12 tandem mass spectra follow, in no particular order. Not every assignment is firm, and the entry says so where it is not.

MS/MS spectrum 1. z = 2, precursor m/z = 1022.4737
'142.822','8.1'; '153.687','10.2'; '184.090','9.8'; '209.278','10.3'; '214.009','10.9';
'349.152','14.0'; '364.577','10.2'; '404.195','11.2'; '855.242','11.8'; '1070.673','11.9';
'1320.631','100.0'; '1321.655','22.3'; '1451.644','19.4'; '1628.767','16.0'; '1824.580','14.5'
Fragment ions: 1320.631: y12, 1451.644: y13, 349.152: b3
Match: FSNMLMPIFDEAADEVSK
Conf.: 0.60

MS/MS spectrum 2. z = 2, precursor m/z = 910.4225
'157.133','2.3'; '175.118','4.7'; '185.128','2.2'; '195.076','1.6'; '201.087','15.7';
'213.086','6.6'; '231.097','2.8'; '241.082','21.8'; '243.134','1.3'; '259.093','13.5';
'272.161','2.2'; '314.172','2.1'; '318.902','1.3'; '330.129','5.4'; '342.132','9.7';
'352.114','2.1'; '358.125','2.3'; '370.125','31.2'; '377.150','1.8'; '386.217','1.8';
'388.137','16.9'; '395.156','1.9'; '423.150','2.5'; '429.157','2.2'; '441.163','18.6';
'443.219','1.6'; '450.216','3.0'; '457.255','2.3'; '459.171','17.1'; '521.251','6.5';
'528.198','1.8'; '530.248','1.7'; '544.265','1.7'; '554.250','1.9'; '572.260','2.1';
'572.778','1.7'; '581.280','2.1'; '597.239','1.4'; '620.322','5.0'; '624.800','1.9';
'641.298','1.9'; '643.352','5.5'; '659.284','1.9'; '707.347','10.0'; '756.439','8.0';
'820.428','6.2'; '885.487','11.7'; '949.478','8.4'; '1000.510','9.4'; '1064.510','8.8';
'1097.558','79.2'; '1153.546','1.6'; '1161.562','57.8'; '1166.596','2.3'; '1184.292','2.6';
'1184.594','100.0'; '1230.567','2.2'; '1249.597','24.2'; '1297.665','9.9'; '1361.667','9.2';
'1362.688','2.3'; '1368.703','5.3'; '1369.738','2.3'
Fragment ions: 175.118: y1, 450.216: y3, 521.251: y4, 620.322: y5, 707.347: y6, 820.428: y7, 949.478: y8, 1064.510: y9, 1161.562: y10, 581.280: y10++, 624.800: y11++, 1361.667: y12, 259.093: b2, 388.137: b3, 459.171: b4, 572.260: b5, 659.284: b6, 386.217: y3-CH4SO, 457.255: y4-CH4SO, 643.352: y6-CH4SO, 756.439: y7-CH4SO, 885.487: y8-CH4SO, 1000.510: y9-CH4SO, 1097.558: y10-CH4SO, 572.778: y10-NH3++, 1184.594: y11-CH4SO, 1230.567: y11-H2O, 241.082: b2-H2O, 370.125: b3-H2O, 441.163: b4-H2O, 554.250: b5-H2O, 231.097: a2, 544.265: a5, 157.133: internal AI-CO, 185.128: internal AI, 201.087: internal EA, 213.086: internal PD, 243.134: internal EL, 272.161: internal AIS, 314.172: internal EAI, 330.129: internal EEA, 342.132: internal PDE
Match: EEEAISPDELSVAQM(ox)R
Conf.: 0.99

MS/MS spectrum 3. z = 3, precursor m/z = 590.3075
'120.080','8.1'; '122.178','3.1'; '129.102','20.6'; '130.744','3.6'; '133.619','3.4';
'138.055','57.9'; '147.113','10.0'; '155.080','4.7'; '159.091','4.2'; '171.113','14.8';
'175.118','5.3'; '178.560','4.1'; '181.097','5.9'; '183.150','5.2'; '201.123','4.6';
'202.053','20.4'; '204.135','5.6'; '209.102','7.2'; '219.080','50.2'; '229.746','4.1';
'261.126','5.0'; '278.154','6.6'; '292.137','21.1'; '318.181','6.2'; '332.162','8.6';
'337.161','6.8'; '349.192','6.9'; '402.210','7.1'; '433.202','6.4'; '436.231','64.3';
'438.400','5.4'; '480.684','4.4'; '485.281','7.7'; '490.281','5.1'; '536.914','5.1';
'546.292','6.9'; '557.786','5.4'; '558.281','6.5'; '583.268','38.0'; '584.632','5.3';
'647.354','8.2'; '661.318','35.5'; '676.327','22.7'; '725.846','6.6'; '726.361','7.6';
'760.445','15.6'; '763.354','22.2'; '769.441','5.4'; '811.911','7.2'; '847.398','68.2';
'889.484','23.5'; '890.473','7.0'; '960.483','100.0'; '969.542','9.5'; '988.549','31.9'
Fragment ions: 147.113: y1, 278.154: y2, 349.192: y3, 647.354: y6, 760.445: y7, 889.484: y8, 988.549: y9, 209.102: b2, 337.161: b4, 436.231: b5, 583.268: b6, 292.137: b6++, 811.911: b16++, 129.102: y1-H2O, 261.126: y2-NH3, 332.162: y3-NH3, 763.354: b8-H2O, 584.632: p-NH3+++
Match: HAGAVM(ox)PTVELNALAMK
Conf.: 0.99

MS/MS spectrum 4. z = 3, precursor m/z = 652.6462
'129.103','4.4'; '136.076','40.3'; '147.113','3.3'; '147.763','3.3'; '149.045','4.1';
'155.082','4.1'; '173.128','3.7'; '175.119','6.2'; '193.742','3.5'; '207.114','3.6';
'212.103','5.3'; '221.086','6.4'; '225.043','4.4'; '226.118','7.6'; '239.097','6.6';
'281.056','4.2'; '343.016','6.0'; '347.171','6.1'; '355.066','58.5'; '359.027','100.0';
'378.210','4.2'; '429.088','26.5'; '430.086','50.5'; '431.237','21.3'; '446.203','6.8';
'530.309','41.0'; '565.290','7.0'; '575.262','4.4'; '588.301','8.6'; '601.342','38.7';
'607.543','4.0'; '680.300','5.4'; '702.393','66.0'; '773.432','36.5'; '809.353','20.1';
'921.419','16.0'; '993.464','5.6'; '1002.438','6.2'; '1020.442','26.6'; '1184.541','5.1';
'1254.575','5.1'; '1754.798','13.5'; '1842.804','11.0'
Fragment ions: 175.119: y1, 431.237: y3, 530.309: y4, 601.342: y5, 702.393: y6, 773.432: y7, 680.300: b6, 809.353: b7, 1020.442: b10, 378.210: y7-H2O++, 565.290: y11-H2O++, 1002.438: b10-H2O, 207.114: a2, 155.082: internal GP, 212.103: internal PGG, 226.118: internal PQ, 446.203: internal GPQY, 136.076: imm Y
Match: YAGPQYEPGGYATAVQQR
Conf.: 0.99

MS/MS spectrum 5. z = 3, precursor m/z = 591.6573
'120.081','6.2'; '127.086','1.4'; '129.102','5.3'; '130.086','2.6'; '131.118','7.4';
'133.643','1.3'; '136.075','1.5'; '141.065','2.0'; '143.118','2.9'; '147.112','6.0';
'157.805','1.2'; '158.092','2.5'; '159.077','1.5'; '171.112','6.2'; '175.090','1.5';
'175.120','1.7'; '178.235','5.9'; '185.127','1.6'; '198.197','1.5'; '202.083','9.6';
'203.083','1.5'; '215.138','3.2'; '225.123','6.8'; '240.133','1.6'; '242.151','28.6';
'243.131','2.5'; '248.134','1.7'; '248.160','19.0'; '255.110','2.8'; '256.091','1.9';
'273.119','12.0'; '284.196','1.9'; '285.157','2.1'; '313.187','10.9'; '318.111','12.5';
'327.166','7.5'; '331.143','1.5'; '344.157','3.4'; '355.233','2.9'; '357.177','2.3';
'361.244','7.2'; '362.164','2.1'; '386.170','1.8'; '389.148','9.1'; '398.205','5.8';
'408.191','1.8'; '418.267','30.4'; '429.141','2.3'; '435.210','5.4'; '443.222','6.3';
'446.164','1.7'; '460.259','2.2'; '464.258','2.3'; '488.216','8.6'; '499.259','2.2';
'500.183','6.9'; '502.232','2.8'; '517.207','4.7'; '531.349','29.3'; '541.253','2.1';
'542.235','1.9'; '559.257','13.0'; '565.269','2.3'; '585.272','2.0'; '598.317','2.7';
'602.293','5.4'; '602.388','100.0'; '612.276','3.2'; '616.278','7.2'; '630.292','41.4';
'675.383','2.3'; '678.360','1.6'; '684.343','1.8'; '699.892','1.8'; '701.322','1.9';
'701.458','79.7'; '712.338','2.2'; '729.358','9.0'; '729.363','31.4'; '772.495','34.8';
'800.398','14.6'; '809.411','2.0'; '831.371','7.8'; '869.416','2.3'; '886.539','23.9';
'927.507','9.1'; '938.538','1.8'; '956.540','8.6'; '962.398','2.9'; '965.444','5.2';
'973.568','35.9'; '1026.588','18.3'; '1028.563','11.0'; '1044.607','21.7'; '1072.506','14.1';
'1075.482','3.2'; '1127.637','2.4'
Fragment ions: 147.112: y1, 248.160: y2, 361.244: y3, 418.267: y4, 531.349: y5, 602.388: y6, 701.458: y7, 772.495: y8, 886.539: y9, 973.568: y10, 1044.607: y11, 242.151: b2, 313.187: b3, 559.257: b5, 630.292: b6, 729.358: b7, 800.398: b8, 1072.506: b11, 129.102: y1-H2O, 130.086: y1-NH3, 956.540: y10-NH3, 1026.588: y11-H2O, 225.123: b2-NH3, 542.235: b5-NH3, 612.276: b6-H2O, 712.338: b7-NH3, 869.416: b9-H2O, 602.293: a6, 141.065: internal AS-H2O, 143.118: internal AV-CO, 159.077: internal AS, 171.112: internal AV, 175.090: internal AM-CO, 185.127: internal AL, 202.083: internal SN, 203.083: internal AM, 215.138: internal LT, 255.110: internal ASN-H2O, 273.119: internal ASN, 284.196: internal VAL, 285.157: internal NAV, 318.111: internal AMD, 331.143: internal QAM, 344.157: internal ASNA, 355.233: internal AVAL, 357.177: internal DAVA, 389.148: internal AMDA
Match: IQAMDAVASNAVALGLTK
Conf.: 0.99

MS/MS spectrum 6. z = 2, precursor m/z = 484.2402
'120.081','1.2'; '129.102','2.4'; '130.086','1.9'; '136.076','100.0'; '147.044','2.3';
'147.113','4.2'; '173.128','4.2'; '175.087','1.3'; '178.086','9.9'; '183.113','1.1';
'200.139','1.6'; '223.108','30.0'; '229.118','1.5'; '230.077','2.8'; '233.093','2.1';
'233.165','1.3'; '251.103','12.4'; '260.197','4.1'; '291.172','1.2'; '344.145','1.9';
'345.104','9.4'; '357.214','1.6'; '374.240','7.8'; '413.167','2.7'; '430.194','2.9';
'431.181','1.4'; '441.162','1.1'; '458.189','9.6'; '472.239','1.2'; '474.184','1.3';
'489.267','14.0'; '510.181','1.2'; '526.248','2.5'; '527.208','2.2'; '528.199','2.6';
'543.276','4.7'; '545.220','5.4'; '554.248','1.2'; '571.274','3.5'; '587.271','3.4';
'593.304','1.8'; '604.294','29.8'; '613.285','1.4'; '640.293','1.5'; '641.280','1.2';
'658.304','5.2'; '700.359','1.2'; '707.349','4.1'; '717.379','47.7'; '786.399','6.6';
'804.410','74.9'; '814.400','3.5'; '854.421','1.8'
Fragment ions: 147.113: y1, 260.197: y2, 374.240: y3, 489.267: y4, 604.294: y5, 717.379: y6, 804.410: y7, 251.103: b2, 129.102: y1-H2O, 130.086: y1-NH3, 357.214: y3-NH3, 472.239: y4-NH3, 587.271: y5-NH3, 700.359: y6-NH3, 786.399: y7-H2O, 233.093: b2-H2O, 223.108: a2, 229.118: internal LD, 230.077: internal DN, 344.145: internal LDD, 345.104: internal DDN, 431.181: internal SLDD, 458.189: internal LDDN, 136.076: imm Y
Match: YSLDDNIK
Conf.: 0.99

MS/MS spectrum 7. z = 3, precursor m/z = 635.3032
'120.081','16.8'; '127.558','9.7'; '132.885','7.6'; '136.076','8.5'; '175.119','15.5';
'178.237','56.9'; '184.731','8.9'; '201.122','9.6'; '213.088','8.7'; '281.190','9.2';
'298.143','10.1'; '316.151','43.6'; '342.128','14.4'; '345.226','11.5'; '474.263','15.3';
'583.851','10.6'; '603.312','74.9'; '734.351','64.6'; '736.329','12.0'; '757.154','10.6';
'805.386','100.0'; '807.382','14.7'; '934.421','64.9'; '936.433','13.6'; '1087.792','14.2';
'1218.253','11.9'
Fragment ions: 175.119: y1, 345.226: y3, 474.263: y4, 603.312: y5, 734.351: y6, 805.386: y7, 934.421: y8, 201.122: b2, 316.151: b3, 298.143: b3-H2O, 213.088: internal PD, 342.128: internal PDE
Match: LSDLPDESLEAMEEGLR
Conf.: 0.99

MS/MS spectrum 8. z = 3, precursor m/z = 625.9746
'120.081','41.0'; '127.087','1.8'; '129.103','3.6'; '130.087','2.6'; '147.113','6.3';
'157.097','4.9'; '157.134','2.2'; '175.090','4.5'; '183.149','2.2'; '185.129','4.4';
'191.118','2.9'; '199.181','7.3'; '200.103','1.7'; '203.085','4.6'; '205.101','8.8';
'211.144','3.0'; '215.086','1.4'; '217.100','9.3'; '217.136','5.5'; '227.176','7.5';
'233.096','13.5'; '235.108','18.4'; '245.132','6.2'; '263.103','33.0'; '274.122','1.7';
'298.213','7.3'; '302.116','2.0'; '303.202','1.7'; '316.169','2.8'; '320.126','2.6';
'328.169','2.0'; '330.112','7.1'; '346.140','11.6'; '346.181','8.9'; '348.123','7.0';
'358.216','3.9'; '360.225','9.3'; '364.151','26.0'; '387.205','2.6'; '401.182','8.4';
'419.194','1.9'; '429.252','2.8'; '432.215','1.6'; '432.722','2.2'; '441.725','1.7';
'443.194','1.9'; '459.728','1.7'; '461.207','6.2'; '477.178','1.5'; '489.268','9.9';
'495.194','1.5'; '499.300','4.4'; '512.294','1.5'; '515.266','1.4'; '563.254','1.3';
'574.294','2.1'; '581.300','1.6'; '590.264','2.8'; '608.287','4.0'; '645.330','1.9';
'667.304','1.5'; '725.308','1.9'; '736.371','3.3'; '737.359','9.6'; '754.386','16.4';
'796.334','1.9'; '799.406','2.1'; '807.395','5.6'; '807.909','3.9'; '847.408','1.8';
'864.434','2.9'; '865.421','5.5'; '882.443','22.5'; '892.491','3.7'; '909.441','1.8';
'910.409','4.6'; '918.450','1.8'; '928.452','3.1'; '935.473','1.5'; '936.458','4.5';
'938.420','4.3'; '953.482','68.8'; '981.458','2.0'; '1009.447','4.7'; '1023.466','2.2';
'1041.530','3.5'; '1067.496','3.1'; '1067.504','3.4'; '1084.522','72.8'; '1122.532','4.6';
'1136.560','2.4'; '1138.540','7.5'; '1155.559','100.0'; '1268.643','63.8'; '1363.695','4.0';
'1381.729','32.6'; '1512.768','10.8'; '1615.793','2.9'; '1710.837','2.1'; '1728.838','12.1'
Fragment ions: 147.113: y1, 303.202: y3, 360.225: y4, 489.268: y5, 754.386: y7, 882.443: y8, 441.725: y8++, 953.482: y9, 1084.522: y10, 1155.559: y11, 1268.643: y12, 1381.729: y13, 1512.768: y14, 1728.838: y16, 263.103: b2, 364.151: b3, 495.194: b4, 1122.532: b10, 129.103: y1-H2O, 130.087: y1-NH3, 736.371: y7-H2O, 737.359: y7-NH3, 864.434: y8-H2O, 432.722: y8-H2O++, 935.473: y9-H2O, 936.458: y9-NH3, 1067.496: y10-NH3, 1138.540: y11-NH3, 1710.837: y16-H2O, 346.140: b3-H2O, 477.178: b4-H2O, 590.264: b5-H2O, 235.108: a2, 157.097: internal GV, 157.134: internal LA-CO, 175.090: internal AM-CO, 185.129: internal LA, 199.181: internal LL-CO, 200.103: internal AQ, 203.085: internal AM, 205.101: internal TM-CO, 215.086: internal TM-H2O, 217.136: internal ML-CO, 227.176: internal LL, 233.096: internal TM, 245.132: internal ML, 274.122: internal AMA, 298.213: internal LLA, 316.169: internal LAM, 328.169: internal TML-H2O, 330.112: internal DTM-H2O, 346.181: internal TML, 348.123: internal DTM, 358.216: internal MLL, 387.205: internal LAMA, 429.252: internal MLLA, 461.207: internal DTML, 120.081: imm F
Match: FDTMLLAMAQQHEGGVK
Conf.: 0.99

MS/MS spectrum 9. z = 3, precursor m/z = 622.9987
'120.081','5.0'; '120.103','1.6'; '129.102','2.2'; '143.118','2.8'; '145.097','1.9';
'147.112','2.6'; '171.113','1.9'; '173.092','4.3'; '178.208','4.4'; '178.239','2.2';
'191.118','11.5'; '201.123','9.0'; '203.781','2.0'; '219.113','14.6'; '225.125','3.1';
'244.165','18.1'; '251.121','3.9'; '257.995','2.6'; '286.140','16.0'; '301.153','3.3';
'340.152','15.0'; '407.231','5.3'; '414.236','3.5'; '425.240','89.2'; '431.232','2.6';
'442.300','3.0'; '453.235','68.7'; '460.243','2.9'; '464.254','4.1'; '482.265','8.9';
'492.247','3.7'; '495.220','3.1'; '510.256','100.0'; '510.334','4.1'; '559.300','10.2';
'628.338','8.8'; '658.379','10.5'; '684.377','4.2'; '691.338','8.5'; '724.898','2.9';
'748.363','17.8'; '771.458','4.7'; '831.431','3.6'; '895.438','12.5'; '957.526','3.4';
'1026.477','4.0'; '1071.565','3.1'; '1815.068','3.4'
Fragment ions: 147.112: y1, 244.165: y2, 460.243: y4, 559.300: y5, 658.379: y6, 771.458: y7, 957.526: y9, 1071.565: y10, 173.092: b2, 301.153: b4, 414.236: b5, 628.338: b7, 129.102: y1-H2O, 145.097: a2
Match: TAAGIVDPANGEIVVTDPK
Conf.: 0.90

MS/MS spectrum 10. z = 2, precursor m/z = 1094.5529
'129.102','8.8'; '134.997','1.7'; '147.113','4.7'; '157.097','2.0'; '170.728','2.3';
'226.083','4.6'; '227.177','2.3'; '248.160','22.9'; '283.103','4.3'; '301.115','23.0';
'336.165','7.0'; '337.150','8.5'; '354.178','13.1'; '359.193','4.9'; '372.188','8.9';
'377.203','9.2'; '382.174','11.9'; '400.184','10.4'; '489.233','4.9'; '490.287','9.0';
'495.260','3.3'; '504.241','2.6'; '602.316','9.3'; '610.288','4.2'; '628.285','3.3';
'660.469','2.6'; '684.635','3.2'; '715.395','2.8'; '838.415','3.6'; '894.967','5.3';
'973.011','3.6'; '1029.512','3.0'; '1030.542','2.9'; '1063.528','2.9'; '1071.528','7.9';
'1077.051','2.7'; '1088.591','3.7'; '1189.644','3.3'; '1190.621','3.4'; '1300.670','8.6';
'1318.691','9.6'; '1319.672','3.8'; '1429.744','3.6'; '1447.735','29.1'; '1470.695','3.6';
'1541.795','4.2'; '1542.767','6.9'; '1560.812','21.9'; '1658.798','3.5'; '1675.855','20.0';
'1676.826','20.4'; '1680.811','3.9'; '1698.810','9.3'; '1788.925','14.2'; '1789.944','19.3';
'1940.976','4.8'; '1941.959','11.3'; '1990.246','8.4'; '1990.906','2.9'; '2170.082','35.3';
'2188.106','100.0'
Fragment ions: 147.113: y1, 248.160: y2, 377.203: y3, 490.287: y4, 1088.591: y9, 1189.644: y10, 1318.691: y11, 1447.735: y12, 1560.812: y13, 1675.855: y14, 838.415: y14++, 1788.925: y15, 894.967: y15++, 973.011: y17++, 301.115: b3, 400.184: b4, 628.285: b6, 1470.695: b13, 1698.810: b15, 129.102: y1-H2O, 359.193: y3-H2O, 1300.670: y11-H2O, 1658.798: y14-NH3, 226.083: b2-H2O, 283.103: b3-H2O, 382.174: b4-H2O, 495.260: b5-H2O, 610.288: b6-H2O, 1680.811: b15-H2O, 372.188: a4, 2188.106: p, 157.097: internal GV
Match: ENGVLDIEETVRDVELETK
Conf.: 0.99

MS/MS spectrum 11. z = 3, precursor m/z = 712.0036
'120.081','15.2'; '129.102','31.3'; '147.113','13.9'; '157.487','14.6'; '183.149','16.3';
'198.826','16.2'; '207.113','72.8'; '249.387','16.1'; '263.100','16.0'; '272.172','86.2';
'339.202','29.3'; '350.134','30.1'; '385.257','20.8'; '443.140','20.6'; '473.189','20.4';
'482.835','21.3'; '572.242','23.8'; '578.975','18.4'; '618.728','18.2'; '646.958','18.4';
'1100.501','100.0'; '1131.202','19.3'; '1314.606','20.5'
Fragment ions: 272.172: y2, 385.257: y3, 1100.501: y9, 350.134: b3, 207.113: a2, 473.189: internal DLDE, 120.081: imm F
Match: SFDLDELTINDDNQELPR
Conf.: 0.90

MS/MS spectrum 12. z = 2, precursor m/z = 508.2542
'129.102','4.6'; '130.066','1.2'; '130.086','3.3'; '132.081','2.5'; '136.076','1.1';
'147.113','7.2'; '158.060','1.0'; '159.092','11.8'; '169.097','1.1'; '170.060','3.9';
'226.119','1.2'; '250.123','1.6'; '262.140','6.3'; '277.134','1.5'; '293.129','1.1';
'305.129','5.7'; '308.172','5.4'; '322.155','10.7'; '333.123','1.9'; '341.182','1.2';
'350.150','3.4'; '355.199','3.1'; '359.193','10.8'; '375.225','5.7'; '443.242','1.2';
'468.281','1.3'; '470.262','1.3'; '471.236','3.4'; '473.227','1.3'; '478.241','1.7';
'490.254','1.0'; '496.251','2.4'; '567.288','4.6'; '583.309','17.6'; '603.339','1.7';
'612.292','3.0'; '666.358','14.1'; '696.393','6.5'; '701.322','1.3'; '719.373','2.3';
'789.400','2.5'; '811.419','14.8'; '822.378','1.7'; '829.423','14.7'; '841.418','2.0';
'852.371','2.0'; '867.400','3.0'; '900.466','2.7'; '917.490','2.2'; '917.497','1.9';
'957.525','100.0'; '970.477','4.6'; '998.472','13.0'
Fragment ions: 147.113: y1, 262.140: y2, 359.193: y3, 496.251: y4, 567.288: y5, 666.358: y6, 829.423: y7, 350.150: b2, 129.102: y1-H2O, 130.086: y1-NH3, 341.182: y3-H2O, 478.241: y4-H2O, 322.155: a2, 308.172: internal VAH, 471.236: internal YVAH, 136.076: imm Y, 159.092: imm W
Match: WYVAHPDK
Conf.: 0.99

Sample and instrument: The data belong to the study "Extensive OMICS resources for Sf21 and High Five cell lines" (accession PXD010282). Species listed for the study: Spodoptera frugiperda and Trichoplusia ni. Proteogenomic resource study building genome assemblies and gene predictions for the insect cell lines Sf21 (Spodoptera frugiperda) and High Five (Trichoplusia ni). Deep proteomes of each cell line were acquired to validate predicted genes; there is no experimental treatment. Proteolysis was carried out with trypsin. Note that fragments of known charge are reported as if singly charged.